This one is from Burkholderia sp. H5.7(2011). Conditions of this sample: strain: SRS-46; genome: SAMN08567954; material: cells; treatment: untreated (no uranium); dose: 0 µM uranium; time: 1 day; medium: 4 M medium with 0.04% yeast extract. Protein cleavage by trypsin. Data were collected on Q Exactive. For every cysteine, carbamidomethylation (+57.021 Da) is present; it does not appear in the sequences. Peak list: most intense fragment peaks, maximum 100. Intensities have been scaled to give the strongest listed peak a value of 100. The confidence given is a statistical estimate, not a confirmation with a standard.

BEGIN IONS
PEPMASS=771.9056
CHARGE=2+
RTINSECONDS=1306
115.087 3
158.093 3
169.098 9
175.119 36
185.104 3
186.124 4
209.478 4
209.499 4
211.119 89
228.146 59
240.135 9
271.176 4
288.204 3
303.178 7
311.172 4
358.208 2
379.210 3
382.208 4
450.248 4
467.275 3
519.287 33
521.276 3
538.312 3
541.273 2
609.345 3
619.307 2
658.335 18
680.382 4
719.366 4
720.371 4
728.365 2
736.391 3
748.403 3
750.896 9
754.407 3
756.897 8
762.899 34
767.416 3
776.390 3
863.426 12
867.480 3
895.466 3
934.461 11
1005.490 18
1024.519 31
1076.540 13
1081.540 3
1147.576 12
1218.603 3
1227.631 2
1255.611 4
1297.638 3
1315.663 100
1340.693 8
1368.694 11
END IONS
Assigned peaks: 175.119 [y1], 288.204 [y2], 519.287 [y5], 719.366 [y7], 776.390 [y8], 863.426 [y9], 934.461 [y10], 1005.490 [y11], 1076.540 [y12], 1147.576 [y13], 1218.603 [y14], 1315.663 [y15], 658.335 [y15++], 736.391 [y16++], 228.146 [b2], 467.275 [b5], 538.312 [b6], 609.345 [b7], 680.382 [b8], 767.416 [b9], 895.466 [b11], 1024.519 [b12], 1081.540 [b13], 541.273 [b13++], 1255.611 [b15], 1368.694 [b16], 158.093 [y1-NH3], 271.176 [y2-NH3], 358.208 [y3-NH3], 1297.638 [y15-H2O], 211.119 [b2-NH3], 379.210 [b4-NH3], 450.248 [b5-NH3], 521.276 [b6-NH3], 619.307 [b15-H2O++], 867.480 [a11], 1340.693 [a16], 762.899 [precursor-H2O++], 169.098 [int PA], 240.135 [int PAA], 311.172 [int PAAA], 382.208 [int PAAAA]
Peptide call: ARPAAAAASGAEGSSIR
ID confidence: 99%
Chemical formula: C62H107N23O23
Theoretical neutral mass: 1541.7910 Da
Share of listed intensity explained: 91%
Backbone bonds with an ion: 15 of 16
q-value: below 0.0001